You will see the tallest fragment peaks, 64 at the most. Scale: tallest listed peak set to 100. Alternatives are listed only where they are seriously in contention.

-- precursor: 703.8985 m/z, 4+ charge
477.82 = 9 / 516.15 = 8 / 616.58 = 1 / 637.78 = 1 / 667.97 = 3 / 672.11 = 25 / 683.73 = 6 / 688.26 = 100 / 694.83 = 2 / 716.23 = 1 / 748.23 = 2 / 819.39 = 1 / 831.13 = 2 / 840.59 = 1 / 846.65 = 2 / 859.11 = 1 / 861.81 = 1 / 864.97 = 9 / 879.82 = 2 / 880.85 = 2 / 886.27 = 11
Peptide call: unassigned
Precursor neutral mass: 2811.565 Da

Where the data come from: Organism: Saccharomyces cerevisiae. Sample conditions: run type: fraction series; method: TMT 2-plex, multinotch SPS-MS3, Orbitrap Fusion; fraction: fraction 1. Fragments were measured at unit resolution, so match them within 0.5 m/z.